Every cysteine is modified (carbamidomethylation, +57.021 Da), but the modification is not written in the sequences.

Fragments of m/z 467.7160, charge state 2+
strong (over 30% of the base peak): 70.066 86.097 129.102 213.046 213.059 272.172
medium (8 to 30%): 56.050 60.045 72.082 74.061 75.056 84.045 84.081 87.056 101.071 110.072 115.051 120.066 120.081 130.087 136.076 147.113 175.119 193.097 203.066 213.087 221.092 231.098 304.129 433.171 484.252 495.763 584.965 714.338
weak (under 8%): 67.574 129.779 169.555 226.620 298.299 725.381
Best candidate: GYTEPDPR
Assignment confidence: confident, 98%
Could also be: none in contention
PTMs: none
Molecular formula: C40H59N11O15
Explained intensity: 37%
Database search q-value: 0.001
Protein: Homoserine dehydrogenase (CNAG_04776, J9VVM7)
Protein's organism: Cryptococcus neoformans
Observed mass: 933.417 Da
Order taken from the database: G1-Y2, T3-E4, P5-D6
Ion assignments:
- 175.119: y1 +R
- 272.172: y2 +P
- 484.252: y4 +PD
- 714.338: y6 +TE
- 221.092: b2 +GY
- 304.129: b3-H2O
- 433.171: b4-H2O
- 193.097: a2
- 70.066: Imm-P
- 74.061: Imm-T
- 84.045: Imm-E-H2O
- 136.076: Imm-Y

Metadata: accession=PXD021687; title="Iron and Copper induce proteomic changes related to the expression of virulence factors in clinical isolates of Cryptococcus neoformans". Origin (species): Cryptococcus neoformans VNI. Proteolytic enzyme: trypsin. The instrument was Q Exactive HF.